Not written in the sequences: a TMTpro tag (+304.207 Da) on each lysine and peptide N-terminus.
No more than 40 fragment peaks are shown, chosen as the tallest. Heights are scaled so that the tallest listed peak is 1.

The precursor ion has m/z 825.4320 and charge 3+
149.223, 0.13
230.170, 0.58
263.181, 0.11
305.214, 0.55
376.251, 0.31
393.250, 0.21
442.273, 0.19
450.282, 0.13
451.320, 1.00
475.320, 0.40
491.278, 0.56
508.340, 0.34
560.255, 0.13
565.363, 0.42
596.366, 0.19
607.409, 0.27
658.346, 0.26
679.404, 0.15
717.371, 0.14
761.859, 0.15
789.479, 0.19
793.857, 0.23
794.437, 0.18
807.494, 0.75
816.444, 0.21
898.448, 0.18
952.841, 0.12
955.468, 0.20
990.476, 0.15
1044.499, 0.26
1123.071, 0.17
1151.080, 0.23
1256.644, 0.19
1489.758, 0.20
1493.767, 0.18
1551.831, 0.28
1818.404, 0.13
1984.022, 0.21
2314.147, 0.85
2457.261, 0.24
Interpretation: GEPESGEKEEN(+0.98)NNK
Certainty: probable, 95%
Molecular formula: C85[13C]21H171N21[15N]6O39
Monoisotopic mass: 2473.2754 Da
Bond coverage: 8 of 13
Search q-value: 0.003
Protein: Heterochromatin protein 1-binding protein 3 (Hp1bp3, Q3TEA8)
Protein positions: 98-111
Organism: Mus musculus
Precursor neutral mass: 2473.274 Da
Order not fixed by the main ion series: G1-E2, P3-E4, S5-E7, K8-E9
Assigned peaks:
149.223, 0.13 "unknown"
230.170, 0.58 "unknown"
263.181, 0.11 "unknown"
305.214, 0.55 "whole tag"
376.251, 0.31 "unknown"
393.250, 0.21 "unknown"
442.273, 0.19 "unknown"
450.282, 0.13 "unknown"
451.320, 1.00 "y1+"
475.320, 0.40 "unknown"
491.278, 0.56 "b2+"
508.340, 0.34 "unknown"
560.255, 0.13 "unknown"
565.363, 0.42 "y2+"
596.366, 0.19 "unknown"
607.409, 0.27 "unknown"
658.346, 0.26 "unknown"
679.404, 0.15 "y3+"
717.371, 0.14 "b4+"
761.859, 0.15 "unknown"
789.479, 0.19 "unknown"
793.857, 0.23 "unknown"
794.437, 0.18 "y4+"
807.494, 0.75 "unknown"
816.444, 0.21 "unknown"
898.448, 0.18 "b11++"
952.841, 0.12 "unknown"
955.468, 0.20 "b12++"
990.476, 0.15 "b7+"
1044.499, 0.26 "unknown"
1123.071, 0.17 "unknown"
1151.080, 0.23 "unknown"
1256.644, 0.19 "unknown"
1489.758, 0.20 "unknown"
1493.767, 0.18 "unknown"
1551.831, 0.28 "b9+"
1818.404, 0.13 "unknown"
1984.022, 0.21 "y12+"
2314.147, 0.85 "unknown"
2457.261, 0.24 "unknown"

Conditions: Organism: Mus musculus. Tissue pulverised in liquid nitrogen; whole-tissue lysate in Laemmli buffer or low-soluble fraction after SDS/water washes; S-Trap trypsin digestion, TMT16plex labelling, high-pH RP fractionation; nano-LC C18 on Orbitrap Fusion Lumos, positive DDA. Sample details: strain: C57BL/6J; genotype: wild type; mixed in run: ages 6, 15, 24 and 30 months. Protease used: trypsin. Instrument = Orbitrap Fusion Lumos.